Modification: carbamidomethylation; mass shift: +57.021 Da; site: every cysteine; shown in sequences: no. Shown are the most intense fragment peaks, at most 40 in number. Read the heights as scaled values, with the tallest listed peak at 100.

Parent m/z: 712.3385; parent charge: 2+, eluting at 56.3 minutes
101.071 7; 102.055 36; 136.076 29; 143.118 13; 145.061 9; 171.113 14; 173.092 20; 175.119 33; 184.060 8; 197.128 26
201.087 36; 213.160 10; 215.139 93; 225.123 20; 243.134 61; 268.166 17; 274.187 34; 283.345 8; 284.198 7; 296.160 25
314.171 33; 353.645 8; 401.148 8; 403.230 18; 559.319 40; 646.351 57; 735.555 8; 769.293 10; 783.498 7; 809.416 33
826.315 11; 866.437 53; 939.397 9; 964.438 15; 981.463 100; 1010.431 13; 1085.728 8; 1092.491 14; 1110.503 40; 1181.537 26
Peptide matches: {"ELAEDGYSGVEVR": "secure"}
Modifications: none | Monoisotopic mass: 1422.6627 Da | Share of listed intensity explained: 81% | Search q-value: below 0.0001 | From protein: DNA-(apurinic or apyrimidinic site) lyase (rps3, A0A8C4E1Y0) | Species: Dicentrarchus labrax | Measured neutral mass: 1422.662 Da
Peaks accounted for:
101.071 7 ?; 102.055 36 a1; 136.076 29 imm. Y; 143.118 13 ?; 145.061 9 internal SG; 171.113 14 ?; 173.092 20 internal AE-CO; 175.119 33 y1; 184.060 8 ?; 197.128 26 ?
201.087 36 internal AE; 213.160 10 ?; 215.139 93 a2; 225.123 20 b2-H2O; 243.134 61 b2; 268.166 17 ?; 274.187 34 y2; 283.345 8 ?; 284.198 7 ?; 296.160 25 b3-H2O
314.171 33 b3; 353.645 8 ?; 401.148 8 ?; 403.230 18 y3; 559.319 40 y5; 646.351 57 y6; 735.555 8 ?; 769.293 10 ?; 783.498 7 ?; 809.416 33 y7
826.315 11 ?; 866.437 53 y8; 939.397 9 ?; 964.438 15 y9-NH3; 981.463 100 y9; 1010.431 13 ?; 1085.728 8 ?; 1092.491 14 y10-H2O; 1110.503 40 y10; 1181.537 26 y11

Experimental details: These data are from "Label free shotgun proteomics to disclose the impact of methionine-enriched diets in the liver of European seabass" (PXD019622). The biological material was derived from Dicentrarchus labrax. Sample details: material: liver; time: 85 days of feeding. Protein cleavage by trypsin. Acquisition was done on Q Exactive.